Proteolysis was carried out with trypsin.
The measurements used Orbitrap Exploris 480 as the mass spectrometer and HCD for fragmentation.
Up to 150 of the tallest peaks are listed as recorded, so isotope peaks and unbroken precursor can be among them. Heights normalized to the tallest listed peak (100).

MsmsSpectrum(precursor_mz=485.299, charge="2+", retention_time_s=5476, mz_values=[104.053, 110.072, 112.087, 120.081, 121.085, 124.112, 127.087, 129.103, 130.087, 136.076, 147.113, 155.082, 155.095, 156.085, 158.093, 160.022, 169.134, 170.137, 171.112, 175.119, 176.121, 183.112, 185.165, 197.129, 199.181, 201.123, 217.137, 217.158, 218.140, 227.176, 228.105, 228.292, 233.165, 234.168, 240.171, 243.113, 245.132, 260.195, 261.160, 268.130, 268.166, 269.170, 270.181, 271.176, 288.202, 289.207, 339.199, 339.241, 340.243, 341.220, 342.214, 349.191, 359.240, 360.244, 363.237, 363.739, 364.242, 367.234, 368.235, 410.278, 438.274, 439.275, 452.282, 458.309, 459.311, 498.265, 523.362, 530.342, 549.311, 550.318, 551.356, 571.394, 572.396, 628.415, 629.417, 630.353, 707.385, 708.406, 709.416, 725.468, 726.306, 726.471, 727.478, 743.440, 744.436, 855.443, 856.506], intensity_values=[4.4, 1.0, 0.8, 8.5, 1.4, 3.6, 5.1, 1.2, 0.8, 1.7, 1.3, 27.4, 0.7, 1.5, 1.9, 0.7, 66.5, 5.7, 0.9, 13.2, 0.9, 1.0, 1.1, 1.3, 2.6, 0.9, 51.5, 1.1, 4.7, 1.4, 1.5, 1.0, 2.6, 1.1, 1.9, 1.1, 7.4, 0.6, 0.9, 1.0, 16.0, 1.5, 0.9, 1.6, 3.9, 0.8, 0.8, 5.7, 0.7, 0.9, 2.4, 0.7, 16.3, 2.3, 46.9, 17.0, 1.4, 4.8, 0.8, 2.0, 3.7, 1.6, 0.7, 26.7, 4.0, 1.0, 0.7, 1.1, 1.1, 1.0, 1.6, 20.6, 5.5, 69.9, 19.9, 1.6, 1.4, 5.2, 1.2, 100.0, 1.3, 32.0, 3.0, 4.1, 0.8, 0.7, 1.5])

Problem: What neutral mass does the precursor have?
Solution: Subtract 1.00728 from the m/z and multiply the result by 2: 968.583 Da.

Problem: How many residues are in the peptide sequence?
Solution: It has 9 residues.

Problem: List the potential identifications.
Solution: LMPGLVALR (confidence 99%)

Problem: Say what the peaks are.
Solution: 175.119 y1; 288.202 y2; 359.240 y3; 458.309 y4; 571.394 y5; 628.415 y6; 725.468 y7; 363.237 y7(2+); 856.506 y8; 245.132 b2; 158.093 y1-NH3; 271.176 y2-NH3; 342.214 y3-NH3; 217.137 a2; 127.087 int(PG-CO); 155.082 int(PG); 171.112 int(GL); 268.166 int(PGL); 270.181 int(GLV); 341.220 int(GLVA); 367.234 int(PGLV); 438.274 int(PGLVA); 551.356 int(PGLVAL); 104.053 immonium M; 112.087 immonium R-NH3; 156.085 int(PG) iso1; 176.121 y1 iso1; 218.140 a2 iso1; 269.170 int(PGL) iso1; 289.207 y2 iso1; 360.244 y3 iso1; 363.739 y7(2+) iso1; 364.242 y7(2+) iso2; 368.235 int(PGLV) iso1; 439.275 int(PGLVA) iso1; 459.311 y4 iso1; 572.396 y5 iso1; 629.417 y6 iso1; 726.471 y7 iso1; 727.478 y7 iso2

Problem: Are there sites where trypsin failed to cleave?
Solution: It has none.

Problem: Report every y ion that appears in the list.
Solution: y1, y2, y3, y4, y5, y6, y7 and y8.

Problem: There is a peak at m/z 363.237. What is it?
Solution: m/z 363.237 = y7(2+); the last 7 residues (PGLVALR), charge 2+.